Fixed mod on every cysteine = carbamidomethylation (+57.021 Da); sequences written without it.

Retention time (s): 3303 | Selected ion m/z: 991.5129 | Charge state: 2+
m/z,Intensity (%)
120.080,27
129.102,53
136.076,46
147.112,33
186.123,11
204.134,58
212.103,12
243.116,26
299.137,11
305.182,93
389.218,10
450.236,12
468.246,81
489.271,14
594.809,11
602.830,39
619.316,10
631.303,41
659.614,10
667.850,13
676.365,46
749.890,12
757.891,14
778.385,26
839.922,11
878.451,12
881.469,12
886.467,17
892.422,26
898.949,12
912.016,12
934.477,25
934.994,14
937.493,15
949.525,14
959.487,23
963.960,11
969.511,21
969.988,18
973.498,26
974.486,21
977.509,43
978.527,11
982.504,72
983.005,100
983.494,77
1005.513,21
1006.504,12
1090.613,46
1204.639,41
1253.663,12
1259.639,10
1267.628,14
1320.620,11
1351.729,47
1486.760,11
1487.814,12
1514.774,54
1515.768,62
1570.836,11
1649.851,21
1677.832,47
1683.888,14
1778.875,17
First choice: NPSLFRYVLNFYYTGK
Conf.: near certain, 99%
Precursor error: +0.7 ppm | Bond coverage: 14 of 15 | Observed mass: 1981.011 Da
Fragment annotation: 120.080 is imm F, 129.102 is y1-H2O, 136.076 is imm Y, 147.112 is y1, 186.123 is y2-H2O, 204.134 is y2, 212.103 is b2, 299.137 is b3, 305.182 is y3, 450.236 is y4-H2O, 468.246 is y4, 489.271 is b8++, 602.830 is b10++, 631.303 is y5, 667.850 is b11-NH3++, 676.365 is b11++, 757.891 is b12++, 778.385 is y6, 878.451 is b7, 892.422 is y7, 934.477 is y15++, 949.525 is a8, 977.509 is b8, 982.504 is precursor-H2O++, 983.005 is precursor-NH3++, 1005.513 is y8, 1090.613 is b9, 1204.639 is b10, 1267.628 is y10, 1351.729 is b11, 1514.774 is b12, 1515.768 is b12 iso1, 1570.836 is y12, 1649.851 is a13, 1677.832 is b13, 1683.888 is y13, 1778.875 is b14

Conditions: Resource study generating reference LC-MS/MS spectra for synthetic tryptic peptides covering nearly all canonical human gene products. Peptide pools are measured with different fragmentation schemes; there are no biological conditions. Recorded for this sample: run type: standard. The spectra were recorded with HCD fragmentation. Origin: chemical peptide synthesis.